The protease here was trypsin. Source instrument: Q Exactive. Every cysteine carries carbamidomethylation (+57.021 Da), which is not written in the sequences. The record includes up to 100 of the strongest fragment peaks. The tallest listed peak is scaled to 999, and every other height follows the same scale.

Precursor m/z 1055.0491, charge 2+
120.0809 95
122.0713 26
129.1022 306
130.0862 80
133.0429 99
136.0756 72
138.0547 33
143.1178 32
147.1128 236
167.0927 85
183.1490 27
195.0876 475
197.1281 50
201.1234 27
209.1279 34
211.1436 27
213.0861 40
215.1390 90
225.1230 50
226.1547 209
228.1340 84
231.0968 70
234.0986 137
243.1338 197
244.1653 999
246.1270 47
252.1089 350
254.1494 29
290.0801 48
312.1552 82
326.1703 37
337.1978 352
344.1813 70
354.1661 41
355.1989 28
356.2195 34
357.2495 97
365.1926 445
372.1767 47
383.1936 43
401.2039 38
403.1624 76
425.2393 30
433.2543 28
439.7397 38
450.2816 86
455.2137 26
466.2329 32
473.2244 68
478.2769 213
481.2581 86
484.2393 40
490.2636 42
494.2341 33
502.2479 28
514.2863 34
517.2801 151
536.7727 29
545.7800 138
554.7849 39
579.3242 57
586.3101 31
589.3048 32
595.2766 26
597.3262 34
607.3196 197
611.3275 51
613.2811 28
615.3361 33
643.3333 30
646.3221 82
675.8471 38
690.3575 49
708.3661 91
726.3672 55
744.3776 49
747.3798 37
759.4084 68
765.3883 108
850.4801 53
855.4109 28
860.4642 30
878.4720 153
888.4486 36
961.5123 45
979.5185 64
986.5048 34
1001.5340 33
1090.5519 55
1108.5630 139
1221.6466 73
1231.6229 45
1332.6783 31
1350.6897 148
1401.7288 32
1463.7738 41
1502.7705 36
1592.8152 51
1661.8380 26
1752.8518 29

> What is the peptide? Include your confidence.
HGGILETGITELELECLPK
Certainty: high

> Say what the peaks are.
129.1022 y1-H2O
130.0862 y1-NH3
133.0429 immonium C(cam)
147.1128 y1
167.0927 a2
183.1490 int. LP-CO
195.0876 b2
197.1281 int. IT-H2O
211.1436 int. LP
213.0861 int. ET-H2O
215.1390 int. IT
225.1230 int. LE-H2O
226.1547 y2-H2O
228.1340 int. GGI
231.0968 int. ET
234.0986 b3-H2O
243.1338 int. LE
244.1653 y2
252.1089 b3
290.0801 int. EC
326.1703 int. LET-H2O
337.1978 a4
344.1813 int. LET
354.1661 int. ELE-H2O
356.2195 int. ILE
357.2495 y3
365.1926 b4
372.1767 int. ELE
401.2039 int. LETG
403.1624 int. LEC
439.7397 b9 2+
450.2816 a5
473.2244 int. TELE
478.2769 b5
481.2581 b10-H2O 2+
490.2636 b10 2+
517.2801 y4
545.7800 b11-H2O 2+
554.7849 b11 2+
579.3242 a6
589.3048 b6-H2O
607.3196 b6
611.3275 b12 2+
646.3221 y5
675.8471 b13 2+
690.3575 b7-H2O
708.3661 b7
747.3798 b8-H2O
759.4084 y6
765.3883 b8
850.4801 a9
860.4642 b9-H2O
878.4720 b9
888.4486 y7
961.5123 b10-H2O
979.5185 b10
1001.5340 y8
1090.5519 b11-H2O
1108.5630 b11
1221.6466 b12
1231.6229 y10
1332.6783 b13-H2O
1350.6897 b13
1401.7288 y12
1463.7738 b14
1502.7705 y13
1592.8152 b15
1752.8518 b16